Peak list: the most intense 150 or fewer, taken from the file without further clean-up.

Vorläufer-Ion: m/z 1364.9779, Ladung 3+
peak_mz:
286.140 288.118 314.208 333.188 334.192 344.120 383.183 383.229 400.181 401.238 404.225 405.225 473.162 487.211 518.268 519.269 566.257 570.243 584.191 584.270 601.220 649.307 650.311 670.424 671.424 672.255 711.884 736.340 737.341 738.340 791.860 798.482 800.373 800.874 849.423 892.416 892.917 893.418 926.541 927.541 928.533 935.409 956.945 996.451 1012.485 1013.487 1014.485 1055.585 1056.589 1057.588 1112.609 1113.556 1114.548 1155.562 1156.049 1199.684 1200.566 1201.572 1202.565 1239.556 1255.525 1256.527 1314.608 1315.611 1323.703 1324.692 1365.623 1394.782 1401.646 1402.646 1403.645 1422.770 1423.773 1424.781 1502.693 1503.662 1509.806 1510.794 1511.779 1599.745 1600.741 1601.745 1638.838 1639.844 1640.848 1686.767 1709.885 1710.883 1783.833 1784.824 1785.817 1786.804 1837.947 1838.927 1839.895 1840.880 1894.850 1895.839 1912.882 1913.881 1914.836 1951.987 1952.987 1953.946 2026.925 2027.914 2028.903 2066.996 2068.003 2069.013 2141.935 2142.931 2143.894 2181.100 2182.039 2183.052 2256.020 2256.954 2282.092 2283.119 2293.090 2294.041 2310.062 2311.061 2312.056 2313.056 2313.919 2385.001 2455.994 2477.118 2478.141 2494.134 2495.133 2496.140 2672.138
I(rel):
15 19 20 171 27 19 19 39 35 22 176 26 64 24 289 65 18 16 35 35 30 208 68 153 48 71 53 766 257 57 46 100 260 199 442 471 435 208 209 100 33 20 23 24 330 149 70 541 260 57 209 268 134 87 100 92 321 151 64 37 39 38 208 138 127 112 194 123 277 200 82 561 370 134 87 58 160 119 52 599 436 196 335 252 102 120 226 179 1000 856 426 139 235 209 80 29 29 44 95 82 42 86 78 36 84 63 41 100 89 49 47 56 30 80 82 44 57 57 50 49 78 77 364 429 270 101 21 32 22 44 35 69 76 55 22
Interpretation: ILSSIRQQEGPNVSEAQNDNEPSPTSNSTYLSMNAASR
How sure: 99%
PTMs: none
Elemental formula: C167H270N52O66S
Calculated monoisotopic mass: 4091.9090 Da
Precursor mass error: +0.7 ppm
Intensity explained: 86%
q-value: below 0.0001
Protein match: Zinc finger protein 462 (Znf462, B1AWL2)
Position in protein: 272-309
Residues the ladder does not order: I1-S3, I5-R6, P11-N12, S28-T29, A36-R38
Fragment annotation: 286.140 int(SPT), 288.118 int(SEA), 314.208 b3+, 333.188 y3+, 334.192 y3+ 13C, 344.120 int(NDN), 383.229 b4-H2O+, 400.181 int(PTSN), 401.238 b4+, 404.225 y4+, 405.225 y4+ 13C, 473.162 int(NDNE), 487.211 int(PTSNS), 518.268 y5+, 519.269 y5+ 13C, 584.270 int(PSPTSN), 649.307 y6+, 650.311 y6+ 13C, 670.424 b6+, 671.424 b6+ 13C, 711.884 b13++, 736.340 y7+, 737.341 y7+ 13C, 738.340 y7+ 13C2, 791.860 y15-NH3++, 798.482 b7+, 800.373 y15++, 800.874 y15++ 13C, 849.423 y8+, 892.416 y17++, 892.917 y17++ 13C, 893.418 y17++ 13C2, 926.541 b8+, 927.541 b8+ 13C, 956.945 y18++, 1012.485 y9+, 1013.487 y9+ 13C, 1014.485 y9+ 13C2, 1055.585 b9+, 1056.589 b9+ 13C, 1057.588 b9+ 13C2, 1112.609 b10+, 1155.562 b21++, 1200.566 y11+, 1201.572 y11+ 13C, 1202.565 y11+ 13C2, 1314.608 y12+, 1315.611 y12+ 13C, 1323.703 b12+, 1394.782 a13+, 1401.646 y13+, 1402.646 y13+ 13C, 1403.645 y13+ 13C2, 1422.770 b13+, 1423.773 b13+ 13C, 1424.781 b13+ 13C2, 1502.693 y14+, 1509.806 b14+, 1599.745 y15+, 1600.741 y15+ 13C, 1601.745 y15+ 13C2, 1638.838 b15+, 1639.844 b15+ 13C, 1640.848 b15+ 13C2, 1686.767 y16+, 1709.885 b16+, 1710.883 b16+ 13C, 1783.833 y17+, 1784.824 y17+ 13C, 1785.817 y17+ 13C2, 1837.947 b17+, 1894.850 y18-H2O+, 1895.839 y18-NH3+, 1912.882 y18+, 1913.881 y18+ 13C, 1951.987 b18+, 1952.987 b18+ 13C, 2026.925 y19+, 2027.914 y19+ 13C, 2028.903 y19+ 13C2, 2066.996 b19+, 2068.003 b19+ 13C, 2069.013 b19+ 13C2, 2141.935 y20+, 2142.931 y20+ 13C, 2282.092 a21+, 2293.090 b21-NH3+, 2310.062 b21+, 2311.061 b21+ 13C, 2312.056 b21+ 13C2, 2313.056 b21+ 13C3, 2477.118 b23-NH3+, 2478.141 b23-NH3+ 13C

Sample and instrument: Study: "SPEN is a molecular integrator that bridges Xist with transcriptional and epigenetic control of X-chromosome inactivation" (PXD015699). This one is from Mus musculus. The digest was prepared with trypsin. Which instrument and fragmentation? Q Exactive HF-X and HCD.